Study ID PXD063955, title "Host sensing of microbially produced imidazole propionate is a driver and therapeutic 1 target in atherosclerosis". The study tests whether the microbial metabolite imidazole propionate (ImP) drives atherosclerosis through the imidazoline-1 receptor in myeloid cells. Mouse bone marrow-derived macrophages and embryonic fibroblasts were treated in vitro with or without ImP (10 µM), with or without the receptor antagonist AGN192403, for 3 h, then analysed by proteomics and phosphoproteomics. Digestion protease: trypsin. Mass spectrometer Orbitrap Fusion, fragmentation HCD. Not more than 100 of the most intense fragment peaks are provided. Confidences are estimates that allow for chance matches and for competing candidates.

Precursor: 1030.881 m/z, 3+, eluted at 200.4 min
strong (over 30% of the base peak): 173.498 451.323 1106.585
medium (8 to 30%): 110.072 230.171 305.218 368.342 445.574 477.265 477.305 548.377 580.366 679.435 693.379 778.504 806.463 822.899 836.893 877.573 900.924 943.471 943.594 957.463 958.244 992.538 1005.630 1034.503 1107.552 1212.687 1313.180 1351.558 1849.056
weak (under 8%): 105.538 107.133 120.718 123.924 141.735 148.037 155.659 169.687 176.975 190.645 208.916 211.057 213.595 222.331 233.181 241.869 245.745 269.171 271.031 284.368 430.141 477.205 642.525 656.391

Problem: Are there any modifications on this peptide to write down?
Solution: Yes, as follows: a TMTpro tag on the N-terminus, carbamidomethylation on C10 and a TMTpro tag on K23.

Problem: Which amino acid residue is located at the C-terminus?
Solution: K, lysine.

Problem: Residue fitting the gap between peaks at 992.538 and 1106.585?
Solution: Difference 114.047, in line with asparagine (N) (residue mass 114.043).

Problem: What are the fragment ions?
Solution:
- 451.32: y1
- 580.37: y2
- 679.44: y3
- 778.50: y4
- 877.57: y5
- 1005.63: y6
- 693.38: b4
- 806.46: b5
- 992.54: b6
- 1106.59: b7
- 836.89: b12 2+
- 900.92: b14 2+
- 957.46: b15 2+
- 1034.50: b17-H2O 2+
- 430.14: int. PGC(cam)D
- 110.07: imm. H
- 305.22: intact tag

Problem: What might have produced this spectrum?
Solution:
1) (tmtpro)-GETTLWNPGC(cam)DHAGIATQVVVEK(tmtpro), 99%

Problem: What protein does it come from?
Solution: Valine--tRNA ligase (Vars1, Q9Z1Q9), residues 371 to 393.

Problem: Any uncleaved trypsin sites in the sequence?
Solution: There are none.